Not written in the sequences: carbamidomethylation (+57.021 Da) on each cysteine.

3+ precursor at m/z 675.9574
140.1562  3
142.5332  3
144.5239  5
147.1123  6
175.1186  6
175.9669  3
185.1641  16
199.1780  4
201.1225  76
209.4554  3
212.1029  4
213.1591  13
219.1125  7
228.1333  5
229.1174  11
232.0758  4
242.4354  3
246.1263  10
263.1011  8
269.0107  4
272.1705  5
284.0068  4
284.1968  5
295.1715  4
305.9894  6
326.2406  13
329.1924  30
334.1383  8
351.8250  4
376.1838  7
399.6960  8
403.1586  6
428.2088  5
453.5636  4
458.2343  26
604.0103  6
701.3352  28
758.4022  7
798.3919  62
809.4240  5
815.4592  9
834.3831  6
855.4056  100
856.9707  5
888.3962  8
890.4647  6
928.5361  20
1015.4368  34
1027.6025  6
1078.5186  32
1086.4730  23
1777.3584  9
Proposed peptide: DLFDAFACACGPGWEGPR
Estimated confidence: confident, 99%
PTMs: only the fixed ones
Elemental formula: C89H124N24O27S2
Error: -0.3 ppm
Intensity explained: 65%
Protein: Protein crumbs homolog 2 (CRB2, Q5IJ48)
Taxon: Homo sapiens
Stretches of unproven order: D1-L2, D4-C8, G13-W14
Assignments:
ion	m/z
y1	175.1186
a2	201.1225
internal GPG	212.1029
internal AF	219.1125
b2	229.1174
internal AC	232.0758
internal FD	263.1011
y2	272.1705
y3	329.1924
internal FDA	334.1383
b3	376.1838
y7++	399.6960
y8++	428.2088
y4	458.2343
y6	701.3352
y7	798.3919
y8	855.4056
y9	1015.4368
y10	1086.4730

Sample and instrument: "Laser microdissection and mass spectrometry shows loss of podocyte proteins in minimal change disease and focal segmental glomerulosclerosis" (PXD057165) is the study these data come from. organism=Homo sapiens. Protease: trypsin. Which instrument? Q Exactive.